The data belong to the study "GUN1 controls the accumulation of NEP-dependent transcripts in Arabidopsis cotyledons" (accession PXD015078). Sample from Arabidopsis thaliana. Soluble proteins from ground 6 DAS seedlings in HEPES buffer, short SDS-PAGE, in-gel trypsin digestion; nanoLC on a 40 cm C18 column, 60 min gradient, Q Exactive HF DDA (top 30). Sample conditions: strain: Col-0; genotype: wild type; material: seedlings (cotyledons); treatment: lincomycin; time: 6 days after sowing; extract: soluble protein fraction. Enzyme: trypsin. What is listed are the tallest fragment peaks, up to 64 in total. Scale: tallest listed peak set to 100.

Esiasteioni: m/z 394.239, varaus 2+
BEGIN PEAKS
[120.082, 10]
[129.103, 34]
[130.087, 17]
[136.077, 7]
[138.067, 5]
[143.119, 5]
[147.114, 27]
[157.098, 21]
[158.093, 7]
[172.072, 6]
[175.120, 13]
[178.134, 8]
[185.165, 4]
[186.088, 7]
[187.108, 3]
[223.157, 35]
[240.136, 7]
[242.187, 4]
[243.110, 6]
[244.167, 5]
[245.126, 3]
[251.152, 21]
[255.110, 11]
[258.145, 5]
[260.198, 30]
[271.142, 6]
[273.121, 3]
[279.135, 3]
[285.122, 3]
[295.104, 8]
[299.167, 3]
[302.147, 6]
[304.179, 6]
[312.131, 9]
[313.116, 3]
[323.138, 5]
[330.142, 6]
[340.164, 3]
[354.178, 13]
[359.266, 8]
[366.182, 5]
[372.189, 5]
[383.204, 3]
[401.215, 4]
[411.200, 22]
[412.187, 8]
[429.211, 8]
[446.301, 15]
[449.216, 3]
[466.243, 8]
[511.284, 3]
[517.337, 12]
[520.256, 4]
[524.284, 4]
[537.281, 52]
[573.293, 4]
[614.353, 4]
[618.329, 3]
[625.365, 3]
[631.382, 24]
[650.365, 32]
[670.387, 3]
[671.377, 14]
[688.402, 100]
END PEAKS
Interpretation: VGNASVIK
Probability correct: 99%
Lower-ranked matches: n/a
Modifications: none
Monoisotopic mass: 786.4600 Da
Backbone bonds with an ion: 7 of 7
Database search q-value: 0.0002
Species: Arabidopsis thaliana
Measured neutral mass: 786.463 Da
Order not fixed by the main ion series: none
Annotation: 129.103 a2, 130.087 y1-NH3, 147.114 y1, 157.098 b2, 158.093 internal-NA-CO, 172.072 internal-GN, 186.088 internal-NA, 187.108 internal-SV, 240.136 internal-ASV-H2O, 242.187 y2-H2O, 243.110 internal-GNA, 255.110 internal-NAS-H2O, 258.145 internal-ASV, 260.198 y2, 271.142 b3, 273.121 internal-NAS, 330.142 internal-GNAS, 359.266 y3, 372.189 internal-NASV, 401.215 a5, 411.200 b5-H2O, 412.187 b5-NH3, 429.211 b5, 446.301 y4, 517.337 y5, 614.353 y6-NH3, 631.382 y6, 670.387 y7-H2O, 671.377 y7-NH3, 688.402 y7